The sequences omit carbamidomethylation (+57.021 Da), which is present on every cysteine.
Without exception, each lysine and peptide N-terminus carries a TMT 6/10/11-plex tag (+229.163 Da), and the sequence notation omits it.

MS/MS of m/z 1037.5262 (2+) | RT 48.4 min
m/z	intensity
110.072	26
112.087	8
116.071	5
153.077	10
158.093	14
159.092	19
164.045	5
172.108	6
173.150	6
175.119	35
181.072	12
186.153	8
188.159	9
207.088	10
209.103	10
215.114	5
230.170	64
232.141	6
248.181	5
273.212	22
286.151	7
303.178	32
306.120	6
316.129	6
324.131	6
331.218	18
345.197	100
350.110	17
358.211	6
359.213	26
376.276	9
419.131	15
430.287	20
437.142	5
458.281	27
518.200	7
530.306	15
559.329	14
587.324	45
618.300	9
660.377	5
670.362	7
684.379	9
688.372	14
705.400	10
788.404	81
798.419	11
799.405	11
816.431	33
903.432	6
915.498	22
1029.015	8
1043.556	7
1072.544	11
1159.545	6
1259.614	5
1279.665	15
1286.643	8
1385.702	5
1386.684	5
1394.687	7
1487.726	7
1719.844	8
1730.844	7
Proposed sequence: DIETQVQQDGLWEAGR
How sure: 99%
Next best: none
Modifications: only the fixed ones | Calculated monoisotopic mass: 2073.0330 Da | Matched intensity: 65% | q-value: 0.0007 | Taxon: Mus musculus | Stretches of unproven order: G10-L11, W12-E13
Peak annotations:
175.119,y1
232.141,y2
303.178,y3
618.300,y5
788.404,y7
903.432,y8
1159.545,y10
1386.684,y12
1487.726,y13
345.197,b1
458.281,b2
587.324,b3
688.372,b4
816.431,b5
915.498,b6
1043.556,b7
1286.643,b9
158.093,y1-NH3
215.114,y2-NH3
286.151,y3-NH3
670.362,b4-H2O
798.419,b5-H2O
799.405,b5-NH3
430.287,a2
559.329,a3
660.377,a4
1029.015,p-NH3++
316.129,int. WE
112.087,immonium R-NH3
159.092,immonium W
230.170,intact tag

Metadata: The sample is from Mus musculus. Conditions of this sample: strain: C57BL/6 background; material: tibialis anterior muscle; health: mixed: healthy and Duchenne muscular dystrophy models; time: 80 weeks of age; multiplexed genotypes: wild type, mdx, mdx52 (3 mice each); fraction: IEF fraction 07. Protein cleavage by trypsin. The peptide ions were fragmented by HCD; the mass spectrometer was Q Exactive.